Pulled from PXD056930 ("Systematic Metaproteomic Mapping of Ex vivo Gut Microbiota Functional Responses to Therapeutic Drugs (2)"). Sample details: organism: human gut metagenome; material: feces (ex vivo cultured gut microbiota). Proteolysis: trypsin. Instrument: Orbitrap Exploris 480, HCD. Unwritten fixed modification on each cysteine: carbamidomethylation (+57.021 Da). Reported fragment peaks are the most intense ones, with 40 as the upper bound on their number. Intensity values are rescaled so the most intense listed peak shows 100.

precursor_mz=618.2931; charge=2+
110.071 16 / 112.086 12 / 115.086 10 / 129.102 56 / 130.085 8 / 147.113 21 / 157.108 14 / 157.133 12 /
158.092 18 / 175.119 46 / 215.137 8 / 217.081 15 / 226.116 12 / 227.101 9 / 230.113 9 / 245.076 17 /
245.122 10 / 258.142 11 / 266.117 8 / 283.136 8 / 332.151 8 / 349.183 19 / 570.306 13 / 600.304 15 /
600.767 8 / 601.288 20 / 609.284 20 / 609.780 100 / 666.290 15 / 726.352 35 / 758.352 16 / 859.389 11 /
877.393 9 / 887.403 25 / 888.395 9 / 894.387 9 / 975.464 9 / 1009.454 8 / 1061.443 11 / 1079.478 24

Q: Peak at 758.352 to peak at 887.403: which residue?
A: Gap of 129.051 observed, consistent with residue mass 129.043 for glutamate (E).

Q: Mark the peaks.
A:
| m/z | ion |
|---|---|
| 112.086 | immonium R-NH3 |
| 157.108 | y1-H2O |
| 158.092 | y1-NH3 |
| 175.119 | y1 |
| 217.081 | internal-ES |
| 245.122 | y2-NH3 |
| 332.151 | y3-NH3 |
| 349.183 | y3 |
| 570.306 | b5 |
| 609.284 | prec-H2O++ |
| 609.780 | prec-NH3++ |
| 666.290 | y6 |
| 758.352 | b7 |
| 887.403 | b8 |
| 894.387 | y8 |
| 1079.478 | y10 |

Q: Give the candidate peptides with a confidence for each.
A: RGQVEGMESSR
Match confidence: 99%